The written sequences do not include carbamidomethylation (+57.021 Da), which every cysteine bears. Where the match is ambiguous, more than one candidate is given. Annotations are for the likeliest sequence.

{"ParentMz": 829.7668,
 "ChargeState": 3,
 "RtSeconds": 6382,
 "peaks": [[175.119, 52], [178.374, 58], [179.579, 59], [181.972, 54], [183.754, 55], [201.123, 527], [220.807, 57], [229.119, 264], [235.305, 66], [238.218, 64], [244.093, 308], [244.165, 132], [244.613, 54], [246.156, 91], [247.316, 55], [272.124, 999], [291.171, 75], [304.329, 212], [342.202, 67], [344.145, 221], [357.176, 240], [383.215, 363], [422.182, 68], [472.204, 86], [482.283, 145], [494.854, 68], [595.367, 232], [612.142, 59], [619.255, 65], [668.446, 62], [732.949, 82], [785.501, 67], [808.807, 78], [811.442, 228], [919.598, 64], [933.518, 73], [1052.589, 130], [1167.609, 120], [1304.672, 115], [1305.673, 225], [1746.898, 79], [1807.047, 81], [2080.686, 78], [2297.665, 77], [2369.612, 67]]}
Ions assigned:
175.12	y1
246.16	y2
272.12	b3
342.20	int(LLD)
344.15	int(DLD)
357.18	int(LDQ)
383.22	y3
472.20	int(DLDQ)
482.28	y4
595.37	y5
811.44	y7
1052.59	y9
1167.61	y10
1304.67	y11
1746.90	y15
Call: GVDLDQLLDLTHDQLTDLVHAR (99%)
Elemental formula: C107H175N31O37 | Precursor error: +0.8 ppm | Cleavages seen: 11 of 21 | Residues whose order the peaks leave open: G1-D3, L4-L7, L8-T11, Q14-L15, T16-D17

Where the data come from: The proteins were cleaved with trypsin. Instrument | Q Exactive.